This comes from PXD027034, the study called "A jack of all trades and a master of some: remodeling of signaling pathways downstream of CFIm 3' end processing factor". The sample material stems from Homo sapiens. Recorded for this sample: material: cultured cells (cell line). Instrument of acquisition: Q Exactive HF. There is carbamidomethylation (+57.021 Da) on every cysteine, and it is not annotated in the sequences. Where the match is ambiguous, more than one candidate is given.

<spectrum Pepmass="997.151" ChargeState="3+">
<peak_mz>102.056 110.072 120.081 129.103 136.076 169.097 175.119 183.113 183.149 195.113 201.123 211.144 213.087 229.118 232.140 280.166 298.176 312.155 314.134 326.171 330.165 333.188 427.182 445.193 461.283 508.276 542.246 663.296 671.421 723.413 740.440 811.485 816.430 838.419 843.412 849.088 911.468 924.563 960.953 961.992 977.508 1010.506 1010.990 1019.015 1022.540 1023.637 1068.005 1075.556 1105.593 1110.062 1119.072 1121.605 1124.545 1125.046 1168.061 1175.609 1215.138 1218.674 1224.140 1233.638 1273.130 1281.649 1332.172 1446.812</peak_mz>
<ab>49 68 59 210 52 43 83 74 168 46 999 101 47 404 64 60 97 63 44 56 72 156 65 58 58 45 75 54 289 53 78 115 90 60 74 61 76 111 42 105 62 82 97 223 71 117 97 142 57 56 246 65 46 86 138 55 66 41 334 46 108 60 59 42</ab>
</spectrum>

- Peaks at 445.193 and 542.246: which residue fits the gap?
  A gap of 97.053 fits proline (P), residue mass 97.053.

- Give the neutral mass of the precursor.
  (m/z − 1.00728) × 3 = 2988.431 Da.

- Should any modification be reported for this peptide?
  Yes, it has phosphorylation on S21.

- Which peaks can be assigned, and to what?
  {"175.12": "y1+ +R", "232.14": "y2+ +G", "333.19": "y3+ +T", "461.28": "y4+ +K", "671.42": "y6+ +PL", "838.42": "y7+ +S[Phospho]", "1022.54": "y9+ +LA", "1121.61": "y10+ +V", "1068.01": "y19++", "1124.55": "y20++ +L", "1168.06": "y21++ +S", "1273.13": "y23++ +PL", "229.12": "b2+ +DI", "330.17": "b3+ +T", "445.19": "b4+ +D", "542.25": "b5+ +P", "740.44": "y7-H3PO4+", "811.49": "y8-H3PO4+", "924.56": "y9-H3PO4+", "1023.64": "y10-H3PO4+", "723.41": "y14-H3PO4++", "911.47": "y17-H3PO4++", "961.99": "y18-H3PO4++", "1019.02": "y19-H3PO4++", "1075.56": "y20-H3PO4++", "1119.07": "y21-H3PO4++", "1175.61": "y22-H3PO4++", "1224.14": "y23-H3PO4++", "1281.65": "y24-H3PO4++", "1332.17": "y25-H3PO4++", "312.16": "b3-H2O+", "427.18": "b4-H2O+", "201.12": "a2+", "183.15": "int. PL-CO", "211.14": "int. PL", "213.09": "int. DP", "280.17": "int. PLS-H2O", "298.18": "int. PLS", "314.13": "int. TDP", "326.17": "int. DPL", "102.06": "E immonium", "110.07": "H immonium", "1125.05": "y20++ isotope"}

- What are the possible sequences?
  DITDPLSLNTCTDEGHVVLAS[Phospho]PLKTGR 99%

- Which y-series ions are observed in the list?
  y1, y2, y3, y4, y6, y7, y9, y10, y19, y20, y21 and y23.

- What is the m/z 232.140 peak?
  Assignment for m/z 232.140: y2+, i.e. the last 2 residues (GR), charge 1+.

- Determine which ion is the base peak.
  m/z: 201.123 | Ion: a2+ | Description: the first 2 residues (DI), charge 1+, minus CO

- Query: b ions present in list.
  b2, b3, b4 and b5.